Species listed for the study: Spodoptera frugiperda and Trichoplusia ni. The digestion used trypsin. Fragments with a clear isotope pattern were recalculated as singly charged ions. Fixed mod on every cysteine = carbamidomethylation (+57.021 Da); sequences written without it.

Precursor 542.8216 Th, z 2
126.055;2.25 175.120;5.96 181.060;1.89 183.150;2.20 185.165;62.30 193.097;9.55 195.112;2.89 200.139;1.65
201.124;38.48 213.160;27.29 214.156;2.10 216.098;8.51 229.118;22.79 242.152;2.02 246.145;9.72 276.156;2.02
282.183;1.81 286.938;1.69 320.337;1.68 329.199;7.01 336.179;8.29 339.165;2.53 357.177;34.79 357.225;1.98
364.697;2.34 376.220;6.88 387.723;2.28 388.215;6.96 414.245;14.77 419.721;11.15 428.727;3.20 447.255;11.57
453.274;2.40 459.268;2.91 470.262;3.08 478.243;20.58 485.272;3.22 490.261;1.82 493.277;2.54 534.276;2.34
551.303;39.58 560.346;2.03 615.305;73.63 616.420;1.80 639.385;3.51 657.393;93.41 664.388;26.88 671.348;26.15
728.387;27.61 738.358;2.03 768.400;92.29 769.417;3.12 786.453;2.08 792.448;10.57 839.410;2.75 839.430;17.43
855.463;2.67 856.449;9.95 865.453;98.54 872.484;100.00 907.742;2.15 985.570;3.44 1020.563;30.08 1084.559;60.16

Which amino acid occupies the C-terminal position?
It is lysine (K).

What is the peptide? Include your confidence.
VISQPIAGTAK - 0.99

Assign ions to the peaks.
mz,ion
872.484,y9
657.393,y7
185.165,a2
201.124,y2-NH3
213.160,b2
447.255,y5
329.199,y7++
376.220,y4
639.385,y7-H2O
985.570,y10
855.463,y9-NH3
560.346,y6
242.152,internal IAG
282.183,b3-H2O
200.139,y2-H2O

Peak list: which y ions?
y4, y5, y6, y7, y9 and y10.

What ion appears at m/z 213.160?
Ion: b2. m/z: 213.160. Corresponds to the first 2 residues (VI), charge 1+.